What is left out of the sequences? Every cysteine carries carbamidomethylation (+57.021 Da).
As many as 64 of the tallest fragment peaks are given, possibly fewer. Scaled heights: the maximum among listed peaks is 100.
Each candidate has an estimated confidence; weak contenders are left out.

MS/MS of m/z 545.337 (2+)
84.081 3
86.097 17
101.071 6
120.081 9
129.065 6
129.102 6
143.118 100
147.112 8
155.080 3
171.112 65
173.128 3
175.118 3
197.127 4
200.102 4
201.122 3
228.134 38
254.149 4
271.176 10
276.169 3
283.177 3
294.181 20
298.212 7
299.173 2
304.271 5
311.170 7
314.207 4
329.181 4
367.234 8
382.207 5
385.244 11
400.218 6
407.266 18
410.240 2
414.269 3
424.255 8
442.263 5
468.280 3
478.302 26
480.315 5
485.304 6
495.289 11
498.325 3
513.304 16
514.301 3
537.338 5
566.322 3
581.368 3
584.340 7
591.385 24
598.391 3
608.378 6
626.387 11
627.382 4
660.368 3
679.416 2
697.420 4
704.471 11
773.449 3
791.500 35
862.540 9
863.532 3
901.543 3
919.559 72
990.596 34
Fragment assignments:
  147.112 y1 +K
  294.181 y2 +F
  407.266 y3 +L
  478.302 y4 +A
  591.385 y5 +L
  704.471 y6 +L
  791.500 y7 +S
  862.540 y8 +A
  919.559 y9 +G
  990.596 y10 +A
  171.112 b2 +VA
  228.134 b3 +G
  299.173 b4 +A
  129.102 y1-H2O
  276.169 y2-H2O
  901.543 y9-H2O
  143.118 a2
  271.176 a4
  101.071 int. AG-CO
  129.065 int. AG
  173.128 int. SL-CO
  200.102 int. AGA
  201.122 int. SL
  298.212 int. LLA
  314.207 int. SLL
  329.181 int. GASL
  385.244 int. ASLL
  84.081 immonium K-NH3
  86.097 immonium L/I
  120.081 immonium F
Plausible peptides:
  VAGASLLALFK, very strong, 99%
Theoretical neutral mass: 1088.6594 Da; Bonds covered: 10 of 10; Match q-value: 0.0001; Protein's organism: Toxoplasma gondii; Order not fixed by the main ion series: none

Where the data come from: Material from Toxoplasma gondii GT1 was analysed. Recorded for this sample: material: tachyzoites. Digestion: trypsin. The spectra were recorded on Q Exactive.